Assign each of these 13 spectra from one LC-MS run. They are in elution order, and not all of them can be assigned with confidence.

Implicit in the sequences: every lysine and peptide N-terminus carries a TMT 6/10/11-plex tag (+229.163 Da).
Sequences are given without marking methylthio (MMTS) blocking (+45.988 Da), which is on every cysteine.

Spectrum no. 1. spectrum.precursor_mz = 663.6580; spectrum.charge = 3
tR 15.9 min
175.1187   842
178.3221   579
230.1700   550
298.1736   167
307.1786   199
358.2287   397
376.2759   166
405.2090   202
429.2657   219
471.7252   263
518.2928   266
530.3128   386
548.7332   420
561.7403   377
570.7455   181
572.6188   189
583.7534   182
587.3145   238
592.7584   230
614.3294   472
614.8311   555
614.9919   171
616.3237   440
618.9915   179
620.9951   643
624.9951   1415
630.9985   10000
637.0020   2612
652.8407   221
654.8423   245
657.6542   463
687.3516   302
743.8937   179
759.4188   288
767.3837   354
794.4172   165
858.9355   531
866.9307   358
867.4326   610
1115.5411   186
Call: QATTQSSSQRS[Phospho]LTER (90%)
Ions assigned: 175.1187 = y1; 230.1700 = cleaved tag; 358.2287 = b1; 405.2090 = y3; 429.2657 = b2; 518.2928 = y4; 530.3128 = b3; 587.3145 = y5-H3PO4; 614.3294 = b4-NH3; 630.9985 = p-H3PO4(3+); 652.8407 = b10(2+); 657.6542 = p-H2O(3+); 687.3516 = b11-H3PO4(2+); 743.8937 = b12-H3PO4(2+); 759.4188 = b5; 767.3837 = y14-H3PO4(2+); 794.4172 = b13-H3PO4(2+); 858.9355 = b14-H3PO4(2+)

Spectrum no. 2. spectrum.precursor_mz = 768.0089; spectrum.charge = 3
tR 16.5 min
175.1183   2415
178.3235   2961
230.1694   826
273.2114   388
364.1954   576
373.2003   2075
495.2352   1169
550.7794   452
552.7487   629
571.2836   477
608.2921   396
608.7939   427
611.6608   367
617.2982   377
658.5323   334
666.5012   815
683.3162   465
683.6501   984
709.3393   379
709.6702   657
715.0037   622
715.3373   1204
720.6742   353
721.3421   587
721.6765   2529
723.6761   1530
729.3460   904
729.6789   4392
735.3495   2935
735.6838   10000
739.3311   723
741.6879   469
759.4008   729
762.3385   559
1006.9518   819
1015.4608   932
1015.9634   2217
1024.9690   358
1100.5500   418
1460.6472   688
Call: AS[Phospho]VRGSSEDDEDTRTPDR (30%) / ASVRGS[Phospho]SEDDEDTRTPDR (30%) / ASVRGSS[Phospho]EDDEDTRTPDR (30%)
Positional isomers that this scan does not fully resolve.
Ions assigned (top candidate): 175.1183 = y1; 230.1694 = cleaved tag; 273.2114 = a1; 364.1954 = y6-H2O(2+); 373.2003 = y6(2+); 495.2352 = y8(2+); 550.7794 = b9-H3PO4(2+); 552.7487 = y9(2+); 608.2921 = b10-H3PO4(2+); 608.7939 = b10-H3PO4(2+)+i; 735.3495 = p-H3PO4(3+); 762.3385 = p-NH3(3+); 1015.4608 = b17-H3PO4(2+); 1015.9634 = b17-H3PO4(2+)+i; 1100.5500 = b9-H3PO4

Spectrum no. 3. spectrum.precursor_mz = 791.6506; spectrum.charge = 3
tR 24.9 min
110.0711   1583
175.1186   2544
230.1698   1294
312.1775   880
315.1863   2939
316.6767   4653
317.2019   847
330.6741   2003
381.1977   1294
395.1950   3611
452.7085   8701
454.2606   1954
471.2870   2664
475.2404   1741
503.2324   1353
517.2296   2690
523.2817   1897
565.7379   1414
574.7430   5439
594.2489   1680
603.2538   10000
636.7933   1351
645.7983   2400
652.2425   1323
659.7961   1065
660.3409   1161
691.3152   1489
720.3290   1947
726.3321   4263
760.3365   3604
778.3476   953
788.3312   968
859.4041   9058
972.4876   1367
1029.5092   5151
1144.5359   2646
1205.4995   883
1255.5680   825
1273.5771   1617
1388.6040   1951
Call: SHS[Phospho]HEDEDGIVS[Phospho]SEYHR (90%) / SHS[Phospho]HEDEDGIVSS[Phospho]EYHR (5%)
Positional isomers that this scan does not fully resolve.
Ions assigned (top candidate): 110.0711 = imm. H; 175.1186 = y1; 230.1698 = cleaved tag; 312.1775 = y2; 317.2019 = b1; 330.6741 = b4-H3PO4(2+); 395.1950 = b5-H3PO4(2+); 452.7085 = b6-H3PO4(2+); 454.2606 = b2; 475.2404 = y3; 517.2296 = b7-H3PO4(2+); 523.2817 = b3-H3PO4; 574.7430 = b8-H3PO4(2+); 603.2538 = b3-H2O; 652.2425 = b9(2+); 659.7961 = b10-H3PO4(2+); 660.3409 = b4-H3PO4; 691.3152 = y5; 760.3365 = y6-H3PO4; 859.4041 = y7-H3PO4; 972.4876 = y8-H3PO4; 1029.5092 = y9-H3PO4; 1144.5359 = y10-H3PO4; 1205.4995 = b9-H3PO4; 1273.5771 = y11-H3PO4; 1388.6040 = y12-H3PO4

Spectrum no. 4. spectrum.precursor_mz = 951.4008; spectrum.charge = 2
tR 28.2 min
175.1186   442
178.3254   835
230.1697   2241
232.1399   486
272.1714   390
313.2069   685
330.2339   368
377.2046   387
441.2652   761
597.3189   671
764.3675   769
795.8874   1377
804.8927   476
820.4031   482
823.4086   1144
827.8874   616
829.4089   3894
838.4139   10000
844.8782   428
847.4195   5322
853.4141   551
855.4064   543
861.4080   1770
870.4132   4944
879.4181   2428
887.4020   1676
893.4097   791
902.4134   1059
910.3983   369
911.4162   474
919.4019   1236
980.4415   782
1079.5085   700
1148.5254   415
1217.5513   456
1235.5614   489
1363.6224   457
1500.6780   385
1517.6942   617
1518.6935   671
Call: M[Oxidation]QSSVS[Phospho]ESSFQM[Oxidation]GR (30%) / M[Oxidation]QS[Phospho]SVSESSFQM[Oxidation]GR (20%) / M[Oxidation]QSS[Phospho]VSESSFQM[Oxidation]GR (20%) / M[Oxidation]QSSVSES[Phospho]SFQM[Oxidation]GR (10%) / none of these (20%)
Positional isomers that this scan does not fully resolve.
Ions assigned (top candidate): 175.1186 = y1; 230.1697 = cleaved tag; 232.1399 = y2; 377.2046 = b1; 441.2652 = b2-CH4SO; 764.3675 = y7-CH4SO; 847.4195 = b6-H3PO4; 893.4097 = y8-CH4SO; 902.4134 = p-H3PO4(2+); 919.4019 = p-CH4SO(2+)

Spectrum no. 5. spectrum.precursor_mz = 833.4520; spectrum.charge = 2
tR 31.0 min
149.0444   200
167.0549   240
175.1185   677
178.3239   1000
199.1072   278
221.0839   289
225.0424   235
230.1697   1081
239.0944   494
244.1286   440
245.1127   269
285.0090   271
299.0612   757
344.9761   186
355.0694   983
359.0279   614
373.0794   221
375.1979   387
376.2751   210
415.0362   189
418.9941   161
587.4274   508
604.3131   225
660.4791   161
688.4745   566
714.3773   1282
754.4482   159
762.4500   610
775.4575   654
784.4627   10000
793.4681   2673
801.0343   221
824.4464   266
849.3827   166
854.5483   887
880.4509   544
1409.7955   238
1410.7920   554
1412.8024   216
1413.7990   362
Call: KTPS[Phospho]PIEAER (98%)
Ions assigned: 175.1185 = y1; 199.1072 = internal TP; 230.1697 = cleaved tag; 375.1979 = y3; 587.4274 = b1; 660.4791 = a2; 688.4745 = b2; 714.3773 = y6; 784.4627 = p-H3PO4(2+); 824.4464 = p-H2O(2+); 854.5483 = b4-H3PO4; 880.4509 = y8-H3PO4

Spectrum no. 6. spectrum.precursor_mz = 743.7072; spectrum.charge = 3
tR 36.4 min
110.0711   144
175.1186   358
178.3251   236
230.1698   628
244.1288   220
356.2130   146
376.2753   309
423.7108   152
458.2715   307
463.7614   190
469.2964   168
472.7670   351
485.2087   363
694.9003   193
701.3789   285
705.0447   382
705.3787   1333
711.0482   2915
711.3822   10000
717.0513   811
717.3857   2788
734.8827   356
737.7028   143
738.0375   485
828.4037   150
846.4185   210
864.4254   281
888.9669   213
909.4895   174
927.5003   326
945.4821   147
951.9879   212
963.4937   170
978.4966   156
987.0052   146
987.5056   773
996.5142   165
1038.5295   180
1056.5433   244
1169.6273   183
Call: GS[Phospho]SSASASVIEGSSVRPVSR (40%) / GSSS[Phospho]ASASVIEGSSVRPVSR (15%) / GSSSAS[Phospho]ASVIEGSSVRPVSR (15%) / GSS[Phospho]SASASVIEGSSVRPVSR (10%) / none of these (20%)
Positional isomers that this scan does not fully resolve.
Ions assigned (top candidate): 175.1186 = y1; 230.1698 = cleaved tag; 356.2130 = b2-H3PO4; 458.2715 = y4; 463.7614 = y9-H2O(2+); 472.7670 = y9(2+); 711.0482 = p-H3PO4(3+); 737.7028 = p-H2O(3+); 738.0375 = p-NH3(3+); 846.4185 = b8-H3PO4; 927.5003 = y9-NH3; 945.4821 = b9-H3PO4; 1056.5433 = y10-NH3; 1169.6273 = y11-NH3

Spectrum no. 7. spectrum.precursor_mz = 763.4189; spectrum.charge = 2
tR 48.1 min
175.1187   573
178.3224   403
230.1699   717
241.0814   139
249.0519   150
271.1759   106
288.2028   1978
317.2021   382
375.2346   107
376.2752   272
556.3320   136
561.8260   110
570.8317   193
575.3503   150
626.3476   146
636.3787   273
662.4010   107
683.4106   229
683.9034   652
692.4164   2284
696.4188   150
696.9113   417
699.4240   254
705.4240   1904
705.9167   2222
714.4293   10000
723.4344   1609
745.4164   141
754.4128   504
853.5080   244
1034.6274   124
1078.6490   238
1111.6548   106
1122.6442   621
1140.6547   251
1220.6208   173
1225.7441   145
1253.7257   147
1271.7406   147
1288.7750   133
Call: SPLRTS[Phospho]LSSLR (65%) / SPLRT[Phospho]SLSSLR (30%)
Positional isomers that this scan does not fully resolve.
Ions assigned (top candidate): 175.1187 = y1; 230.1699 = cleaved tag; 271.1759 = y2-NH3; 288.2028 = y2; 317.2021 = b1; 375.2346 = y3; 556.3320 = y10-H3PO4(2+); 570.8317 = b9-H3PO4(2+); 575.3503 = y5; 714.4293 = p-H3PO4(2+); 745.4164 = y7-H3PO4; 754.4128 = p-H2O(2+); 853.5080 = b6-H3PO4; 1111.6548 = y10-H3PO4; 1140.6547 = b9-H3PO4; 1220.6208 = b9-H2O

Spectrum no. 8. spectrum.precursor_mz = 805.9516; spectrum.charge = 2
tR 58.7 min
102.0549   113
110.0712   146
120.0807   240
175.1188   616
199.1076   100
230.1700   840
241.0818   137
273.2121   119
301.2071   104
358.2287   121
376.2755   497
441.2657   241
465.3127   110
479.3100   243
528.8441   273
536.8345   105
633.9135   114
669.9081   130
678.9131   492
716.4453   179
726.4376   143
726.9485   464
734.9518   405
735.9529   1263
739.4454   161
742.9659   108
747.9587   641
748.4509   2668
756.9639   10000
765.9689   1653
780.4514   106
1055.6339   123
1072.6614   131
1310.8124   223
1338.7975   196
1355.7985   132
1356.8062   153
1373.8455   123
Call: AGT[Phospho]TVRFPAIIR (90%)
Ions assigned: 120.0807 = imm. F; 175.1188 = y1; 230.1700 = cleaved tag; 273.2121 = a1; 301.2071 = b1; 358.2287 = b2; 441.2657 = b3-H3PO4; 536.8345 = y9(2+); 669.9081 = b11-H3PO4(2+); 716.4453 = y6; 756.9639 = p-H3PO4(2+); 1055.6339 = y9-NH3; 1072.6614 = y9; 1338.7975 = b11-H3PO4

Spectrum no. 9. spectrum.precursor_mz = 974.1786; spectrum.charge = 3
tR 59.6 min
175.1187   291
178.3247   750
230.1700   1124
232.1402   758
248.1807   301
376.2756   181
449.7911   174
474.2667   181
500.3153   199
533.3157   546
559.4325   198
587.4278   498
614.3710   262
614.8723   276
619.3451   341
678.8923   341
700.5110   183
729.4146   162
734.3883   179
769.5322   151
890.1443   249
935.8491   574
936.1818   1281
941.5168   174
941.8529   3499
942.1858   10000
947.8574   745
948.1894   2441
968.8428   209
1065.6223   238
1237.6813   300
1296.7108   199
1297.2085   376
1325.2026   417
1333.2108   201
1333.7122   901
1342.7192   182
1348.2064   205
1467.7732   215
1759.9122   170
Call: KLS[Phospho]ETVEETEGNSFKLEGR (90%)
Ions assigned: 175.1187 = y1; 230.1700 = cleaved tag; 232.1402 = y2; 449.7911 = b4-H3PO4(2+); 474.2667 = y4; 500.3153 = b5-H3PO4(2+); 533.3157 = y7(2+); 559.4325 = a1; 587.4278 = b1; 614.3710 = b7-H3PO4(2+); 614.8723 = b7-H3PO4(2+)+i; 678.8923 = b8-H3PO4(2+); 700.5110 = b2; 729.4146 = b9-H3PO4(2+); 769.5322 = b3-H3PO4; 941.5168 = p-H3PO4(3+); 1065.6223 = y7

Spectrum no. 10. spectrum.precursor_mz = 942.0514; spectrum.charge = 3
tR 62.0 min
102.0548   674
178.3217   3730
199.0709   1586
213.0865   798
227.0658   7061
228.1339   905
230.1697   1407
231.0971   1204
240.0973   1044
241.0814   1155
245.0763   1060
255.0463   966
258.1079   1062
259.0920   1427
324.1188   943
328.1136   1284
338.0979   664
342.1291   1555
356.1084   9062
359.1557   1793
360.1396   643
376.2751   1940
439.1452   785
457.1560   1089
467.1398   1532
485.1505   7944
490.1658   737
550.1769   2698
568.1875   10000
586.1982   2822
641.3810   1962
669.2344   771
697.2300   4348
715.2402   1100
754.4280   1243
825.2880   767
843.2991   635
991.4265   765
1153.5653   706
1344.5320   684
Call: TLSQS[Phospho]S[Phospho]ESGTLPSGPPGHTMEVSC (10%) / TLSQS[Phospho]SES[Phospho]GTLPSGPPGHTMEVSC (10%) / HTCMENSVCRNLNDRAVCSCR (5%) / TLS[Phospho]QS[Phospho]SESGTLPSGPPGHTMEVSC (5%) / none of these (70%)
Ions assigned (top candidate): 102.0548 = imm. E; 230.1697 = cleaved tag; 255.0463 = y2; 641.3810 = b4-H2O; 697.2300 = y6-H2O; 715.2402 = y6; 1344.5320 = y13

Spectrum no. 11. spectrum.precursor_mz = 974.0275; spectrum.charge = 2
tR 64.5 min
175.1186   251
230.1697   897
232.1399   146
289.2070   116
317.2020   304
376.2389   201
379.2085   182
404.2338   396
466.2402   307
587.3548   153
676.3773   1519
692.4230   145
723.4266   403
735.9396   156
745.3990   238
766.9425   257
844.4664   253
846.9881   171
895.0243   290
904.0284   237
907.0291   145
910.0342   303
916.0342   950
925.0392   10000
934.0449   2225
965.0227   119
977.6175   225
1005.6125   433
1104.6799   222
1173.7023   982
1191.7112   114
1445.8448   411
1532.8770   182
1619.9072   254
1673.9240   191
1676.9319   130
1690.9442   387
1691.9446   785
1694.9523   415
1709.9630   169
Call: SSPFKVS[Phospho]PLSFGR (99%)
Ions assigned: 175.1186 = y1; 230.1697 = cleaved tag; 232.1399 = y2; 289.2070 = a1; 317.2020 = b1; 376.2389 = a2; 379.2085 = y3; 404.2338 = b2; 466.2402 = y4; 587.3548 = b7-H3PO4(2+); 676.3773 = y6; 692.4230 = b9-H3PO4(2+); 723.4266 = y11-H3PO4(2+); 735.9396 = b10-H3PO4(2+); 745.3990 = y7-H3PO4; 766.9425 = y12-H3PO4(2+); 844.4664 = y8-H3PO4; 925.0392 = p-H3PO4(2+); 965.0227 = p-H2O(2+); 977.6175 = a5; 1005.6125 = b5; 1104.6799 = b6; 1173.7023 = b7-H3PO4; 1445.8448 = y11-H3PO4; 1532.8770 = y12-H3PO4

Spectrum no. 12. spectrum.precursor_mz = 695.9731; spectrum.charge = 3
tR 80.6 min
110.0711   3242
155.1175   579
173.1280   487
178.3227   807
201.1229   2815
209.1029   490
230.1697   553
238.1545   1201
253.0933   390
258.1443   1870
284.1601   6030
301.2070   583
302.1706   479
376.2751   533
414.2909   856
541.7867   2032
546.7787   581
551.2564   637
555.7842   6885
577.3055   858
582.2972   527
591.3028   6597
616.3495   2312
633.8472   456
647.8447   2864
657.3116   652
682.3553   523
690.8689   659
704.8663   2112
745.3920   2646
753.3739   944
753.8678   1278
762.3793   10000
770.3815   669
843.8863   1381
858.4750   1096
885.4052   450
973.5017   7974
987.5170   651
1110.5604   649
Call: AISEELDHALNDMT[Phospho]SM (30%) / AISEELDHALNDMTS[Phospho]M (30%) / none of these (40%)
Positional isomers that this scan does not fully resolve.
Ions assigned (top candidate): 110.0711 = imm. H; 230.1697 = cleaved tag; 301.2070 = b1; 414.2909 = b2; 987.5170 = b7

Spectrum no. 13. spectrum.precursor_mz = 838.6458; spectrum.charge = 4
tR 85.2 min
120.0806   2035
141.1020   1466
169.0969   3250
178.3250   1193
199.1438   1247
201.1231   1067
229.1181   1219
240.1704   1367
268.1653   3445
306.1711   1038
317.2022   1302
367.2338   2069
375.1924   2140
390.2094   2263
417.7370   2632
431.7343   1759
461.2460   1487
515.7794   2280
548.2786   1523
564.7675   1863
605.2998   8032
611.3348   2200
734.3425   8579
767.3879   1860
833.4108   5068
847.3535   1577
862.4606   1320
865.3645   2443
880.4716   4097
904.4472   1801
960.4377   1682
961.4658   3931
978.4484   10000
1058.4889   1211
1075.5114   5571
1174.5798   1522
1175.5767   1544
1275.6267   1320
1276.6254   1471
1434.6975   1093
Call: SPS[Phospho]QSS[Phospho]LPAVVVETFSATVNGAVEGSAGTGR (45%) / SPS[Phospho]QS[Phospho]SLPAVVVETFSATVNGAVEGSAGTGR (35%) / S[Phospho]PSQS[Phospho]SLPAVVVETFSATVNGAVEGSAGTGR (5%) / S[Phospho]PSQSS[Phospho]LPAVVVETFSATVNGAVEGSAGTGR (5%)
Positional isomers that this scan does not fully resolve.
Ions assigned (top candidate): 120.0806 = imm. F; 141.1020 = internal PA-CO; 169.0969 = internal PA; 199.1438 = internal VV; 201.1231 = internal TV; 229.1181 = internal VE; 268.1653 = internal PAV; 317.2022 = b1; 367.2338 = internal PAVV; 390.2094 = y4; 461.2460 = y5; 548.2786 = y6; 605.2998 = y7; 611.3348 = b4-H3PO4; 734.3425 = y8; 833.4108 = y9; 865.3645 = b6-H3PO4; 904.4472 = y10; 961.4658 = y11; 978.4484 = b7-H3PO4; 1058.4889 = y12-NH3; 1075.5114 = y12; 1174.5798 = y13; 1175.5767 = y13+i; 1275.6267 = y14; 1276.6254 = y14+i

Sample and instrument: The sample originates from Mus musculus. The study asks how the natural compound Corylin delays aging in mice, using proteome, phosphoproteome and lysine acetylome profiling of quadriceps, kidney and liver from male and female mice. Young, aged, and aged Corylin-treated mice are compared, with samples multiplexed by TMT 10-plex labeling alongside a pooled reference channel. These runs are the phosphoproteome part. Conditions of this sample: strain: C57BL/6J; material: quadriceps muscle; extract: TiO2 phosphopeptide enrichment (acetyl-lysine flow-through); sex: female; mixed groups: young, aged, aged + Corylin, pooled reference. Protease used: trypsin. Instrument | Orbitrap Fusion Lumos.